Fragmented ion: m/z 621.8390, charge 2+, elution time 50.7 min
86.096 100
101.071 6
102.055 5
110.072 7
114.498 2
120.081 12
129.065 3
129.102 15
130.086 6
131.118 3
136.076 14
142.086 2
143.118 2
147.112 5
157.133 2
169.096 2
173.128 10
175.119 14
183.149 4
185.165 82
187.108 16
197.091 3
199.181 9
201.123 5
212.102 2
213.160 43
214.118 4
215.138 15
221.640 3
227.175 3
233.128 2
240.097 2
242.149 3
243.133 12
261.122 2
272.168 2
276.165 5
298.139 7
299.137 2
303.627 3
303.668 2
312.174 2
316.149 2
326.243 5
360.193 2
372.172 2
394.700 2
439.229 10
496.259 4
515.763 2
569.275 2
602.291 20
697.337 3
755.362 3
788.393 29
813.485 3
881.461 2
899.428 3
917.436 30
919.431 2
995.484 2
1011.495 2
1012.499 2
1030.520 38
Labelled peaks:
| m/z | ion |
|---|---|
| 175.12 | y1 +R |
| 276.17 | y2 +T |
| 439.23 | y3 +Y |
| 602.29 | y4 +Y |
| 788.39 | y5 +K[Carboxymethyl] |
| 394.70 | y5²⁺ |
| 917.44 | y6 +E |
| 1030.52 | y7 +I |
| 515.76 | y7²⁺ |
| 213.16 | b2 +VI |
| 326.24 | b3 +I |
| 899.43 | y6-H2O |
| 1012.50 | y7-H2O |
| 185.17 | a2 |
| 199.18 | int II-CO |
| 215.14 | int IE-CO |
| 227.18 | int II |
| 243.13 | int IE |
| 298.14 | int EK[Carboxymethyl]-H2O |
| 316.15 | int EK[Carboxymethyl] |
| 86.10 | imm. L/I |
| 102.06 | imm. E |
| 136.08 | imm. Y |
First choice: VIIEK[Carboxymethyl]YYTR 65% / VLIEK[Carboxymethyl]YYTR 10%
Leucine and isoleucine cannot be told apart here.

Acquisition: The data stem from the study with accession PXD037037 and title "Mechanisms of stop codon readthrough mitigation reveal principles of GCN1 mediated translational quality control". The study covers Caenorhabditis elegans and Homo sapiens. The proteins were cleaved with trypsin. Instrument: Q Exactive HF; fragmentation: HCD.